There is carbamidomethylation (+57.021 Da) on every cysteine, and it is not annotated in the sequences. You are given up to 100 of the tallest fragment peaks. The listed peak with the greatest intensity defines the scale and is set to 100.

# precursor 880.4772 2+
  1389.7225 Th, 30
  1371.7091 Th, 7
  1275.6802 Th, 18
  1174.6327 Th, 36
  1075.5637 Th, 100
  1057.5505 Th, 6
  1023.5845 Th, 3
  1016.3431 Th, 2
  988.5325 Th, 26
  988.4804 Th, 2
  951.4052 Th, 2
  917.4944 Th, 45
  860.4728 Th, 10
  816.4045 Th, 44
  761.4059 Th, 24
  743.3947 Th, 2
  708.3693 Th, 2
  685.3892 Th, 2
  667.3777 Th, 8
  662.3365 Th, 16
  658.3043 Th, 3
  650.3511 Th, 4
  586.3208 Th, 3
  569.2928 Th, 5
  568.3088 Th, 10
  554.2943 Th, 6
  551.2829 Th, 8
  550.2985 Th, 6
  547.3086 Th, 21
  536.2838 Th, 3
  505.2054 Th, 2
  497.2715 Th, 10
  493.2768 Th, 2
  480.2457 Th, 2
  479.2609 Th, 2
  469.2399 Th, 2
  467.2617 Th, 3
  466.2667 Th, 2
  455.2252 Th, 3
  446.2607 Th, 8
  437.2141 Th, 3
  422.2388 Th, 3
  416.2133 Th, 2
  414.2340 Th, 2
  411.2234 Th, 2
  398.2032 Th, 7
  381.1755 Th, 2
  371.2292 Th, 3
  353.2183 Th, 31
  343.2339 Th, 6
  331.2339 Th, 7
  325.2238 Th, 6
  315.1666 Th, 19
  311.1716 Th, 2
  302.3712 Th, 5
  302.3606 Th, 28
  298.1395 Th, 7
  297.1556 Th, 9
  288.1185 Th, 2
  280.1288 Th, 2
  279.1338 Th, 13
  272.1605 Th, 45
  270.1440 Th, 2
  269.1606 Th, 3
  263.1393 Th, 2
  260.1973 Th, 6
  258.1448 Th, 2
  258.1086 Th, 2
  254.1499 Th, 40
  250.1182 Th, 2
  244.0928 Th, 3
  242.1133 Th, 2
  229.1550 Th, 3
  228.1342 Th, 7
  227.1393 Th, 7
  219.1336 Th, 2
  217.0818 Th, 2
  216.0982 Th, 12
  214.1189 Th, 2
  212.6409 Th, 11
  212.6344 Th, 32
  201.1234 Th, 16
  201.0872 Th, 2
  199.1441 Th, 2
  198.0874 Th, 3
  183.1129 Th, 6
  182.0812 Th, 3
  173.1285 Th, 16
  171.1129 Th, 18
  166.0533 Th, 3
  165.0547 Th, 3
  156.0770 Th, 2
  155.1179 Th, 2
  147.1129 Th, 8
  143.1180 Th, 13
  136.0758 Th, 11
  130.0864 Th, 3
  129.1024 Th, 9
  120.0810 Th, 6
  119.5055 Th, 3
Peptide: GITVNTVSAGVVDTDALK
Confidence: very high, 99%
Mods: none | Precursor mass error: +2.0 ppm | Matched intensity: 70% | Backbone bonds with an ion: 16 of 17 | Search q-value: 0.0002 | Neutral mass: 1758.940 Da | Cleavage: one end was not made by the enzyme
Ions assigned: y_1-H2O = 129.10; y_1-NH3 = 130.09; a_2 = 143.12; y_1 = 147.11; b_2 = 171.11; internal-TV-CO = 173.13; internal-TV-H2O = 183.11; internal-NT-H2O = 198.09; internal-VV = 199.14; internal-TV = 201.12; internal-VN = 214.12; internal-NT = 216.10; internal-DT = 217.08; internal-AGV = 228.13; b_3-H2O = 254.15; internal-VSA = 258.14; y_2 = 260.20; b_3 = 272.16; internal-TDA = 288.12; internal-TVN-H2O = 297.16; internal-TVN = 315.17; y_3 = 331.23; a_4 = 343.23; b_4-H2O = 353.22; b_4 = 371.23; internal-VNTV = 414.23; internal-TVNT = 416.21; y_4 = 446.26; b_5-H2O = 467.26; y_5 = 547.31; b_6-H2O = 568.31; b_6-NH3 = 569.29; b_6 = 586.32; y_6 = 662.34; b_7-H2O = 667.38; b_7 = 685.39; y_7-H2O = 743.39; y_7 = 761.41; y_8 = 860.47; y_9 = 917.49; y_10 = 988.53; y_11-H2O = 1057.55; y_11 = 1075.56; y_12 = 1174.63; y_13 = 1275.68; y_14-H2O = 1371.71; y_14 = 1389.72

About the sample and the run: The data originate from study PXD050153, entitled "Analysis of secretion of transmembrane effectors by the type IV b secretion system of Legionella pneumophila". The specimen is from Legionella pneumophila. The proteins were cleaved with trypsin. The peptide ions were fragmented by HCD; the mass spectrometer was Q Exactive.